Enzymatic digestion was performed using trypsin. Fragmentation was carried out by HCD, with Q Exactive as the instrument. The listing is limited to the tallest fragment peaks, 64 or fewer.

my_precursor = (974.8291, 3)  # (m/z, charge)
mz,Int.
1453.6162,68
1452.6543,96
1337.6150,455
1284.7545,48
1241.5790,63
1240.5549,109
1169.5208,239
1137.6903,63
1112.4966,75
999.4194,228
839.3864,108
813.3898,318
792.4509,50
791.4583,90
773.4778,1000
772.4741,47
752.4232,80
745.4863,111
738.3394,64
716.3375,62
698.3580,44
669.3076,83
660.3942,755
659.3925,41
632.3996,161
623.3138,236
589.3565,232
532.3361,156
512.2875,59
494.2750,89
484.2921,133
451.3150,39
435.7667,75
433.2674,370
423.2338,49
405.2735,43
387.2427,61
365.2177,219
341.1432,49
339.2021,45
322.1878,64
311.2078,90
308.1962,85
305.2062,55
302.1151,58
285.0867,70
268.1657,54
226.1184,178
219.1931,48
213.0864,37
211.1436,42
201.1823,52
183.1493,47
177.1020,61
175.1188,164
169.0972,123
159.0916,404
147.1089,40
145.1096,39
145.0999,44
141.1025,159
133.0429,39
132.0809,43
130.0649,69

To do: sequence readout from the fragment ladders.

The 3+ precursor at m/z 974.8291 corresponds to a neutral mass of 2921.465 Da.

Beginning at water plus a proton (19.018), read the y ions from the C-terminus:
y1 175.1188: +156.1010 = R
y2 322.1878: +147.0690 = F
y3 423.2338: +101.0460 = T
y4 494.2750: +71.0412 = A
y5 623.3138: +129.0388 = E
y6 738.3394: +115.0256 = D
y7 839.3864: +101.0470 = T
y8 999.4194: +160.0330 = C(+57.02)
y9 1112.4966: +113.0772 = L/I
y10 1169.5208: +57.0242 = G
y11 1240.5549: +71.0341 = A
y12 1337.6150: +97.0601 = P
y13 1452.6543: +115.0393 = D
What is left from the last y ion to MH+: 1469.82 = a gap of unknown composition

Start at 1.007 (a proton) and follow the b series from the N-terminus:
b1 433.2674: +432.2601 = Q with the terminal +304.21
b2 532.3361: +99.0687 = V
b3 589.3565: +57.0204 = G
b4 660.3942: +71.0377 = A
b5 773.4778: +113.0836 = L/I
b? 1137.6903: +364.2125 = a gap of unknown composition
b? 1284.7545: +147.0642 = F

The complement of y 1452.6543 lies 186.07 from b 1284.7545: W

What the steps support is [+304.2054]-QVGAL[364.2125 Da]FWDPAGLC[+57.0215]TDEATFR; they leave the rest open. Leu and Ile weigh the same, so both are written L.

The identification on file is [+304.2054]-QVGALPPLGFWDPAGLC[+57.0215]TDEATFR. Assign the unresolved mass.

Gap 364.2125 -> PPLG (364.211)
Total: 2921.469 Da calculated, 2921.465 Da from the precursor.

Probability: 99%
Peak identities: {"133.0429": "imm. C(cam)", "141.1025": "internal-PA-CO", "159.0916": "imm. W", "169.0972": "internal-PA", "175.1188": "y1+", "183.1493": "internal-LP-CO", "211.1436": "internal-LP", "213.0864": "internal-DP", "226.1184": "internal-PAG", "268.1657": "internal-PLG", "302.1151": "internal-WD", "308.1962": "internal-LPP", "322.1878": "y2+", "339.2021": "internal-GALP", "341.1432": "internal-DPAG", "365.2177": "internal-PPLG", "405.2735": "a1+", "423.2338": "y3+", "433.2674": "b1+", "494.2750": "y4+", "512.2875": "internal-PPLGF", "532.3361": "b2+", "589.3565": "b3+", "623.3138": "y5+", "632.3996": "a4+", "660.3942": "b4+", "669.3076": "y12++", "716.3375": "internal-PLGFWD", "738.3394": "y6+", "745.4863": "a5+", "773.4778": "b5+", "839.3864": "y7+", "999.4194": "y8+", "1112.4966": "y9+", "1137.6903": "b9+", "1169.5208": "y10+", "1240.5549": "y11+", "1284.7545": "b10+", "1337.6150": "y12+", "1452.6543": "y13+"}